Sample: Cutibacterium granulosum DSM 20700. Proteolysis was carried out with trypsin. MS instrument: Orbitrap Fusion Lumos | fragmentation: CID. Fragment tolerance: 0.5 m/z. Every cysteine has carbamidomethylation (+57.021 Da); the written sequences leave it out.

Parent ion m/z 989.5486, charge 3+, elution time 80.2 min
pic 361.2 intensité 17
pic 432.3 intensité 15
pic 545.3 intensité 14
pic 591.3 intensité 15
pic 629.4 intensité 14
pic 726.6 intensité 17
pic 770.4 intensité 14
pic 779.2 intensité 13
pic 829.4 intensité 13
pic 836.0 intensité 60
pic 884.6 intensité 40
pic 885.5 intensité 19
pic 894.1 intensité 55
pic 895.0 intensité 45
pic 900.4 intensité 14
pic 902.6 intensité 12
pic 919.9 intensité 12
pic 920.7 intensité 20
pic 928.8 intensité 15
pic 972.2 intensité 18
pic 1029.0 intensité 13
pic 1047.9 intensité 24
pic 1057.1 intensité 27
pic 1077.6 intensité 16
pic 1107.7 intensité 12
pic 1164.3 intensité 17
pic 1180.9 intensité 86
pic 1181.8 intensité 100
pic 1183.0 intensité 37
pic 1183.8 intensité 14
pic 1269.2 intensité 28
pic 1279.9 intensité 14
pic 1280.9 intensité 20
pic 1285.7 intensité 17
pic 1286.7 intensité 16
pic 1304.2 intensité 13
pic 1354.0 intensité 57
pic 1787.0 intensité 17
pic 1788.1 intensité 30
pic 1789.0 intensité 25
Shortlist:
- EALESVQQTEGLTTSLVPVGVGLLLAVKD - 90%
Error: +0.6 ppm
Cleavages seen: 7 of 28
Identified fragments: 361.2: y3 +VKD, 432.3: y4 +A, 545.3: y5 +L, 1180.9: y12, 1279.9: y13 +V, 629.4: b6, 1285.7: b12, 1787.0: b17, 894.1: b17++, 779.2: b15-H2O++, 1286.7: b12 iso1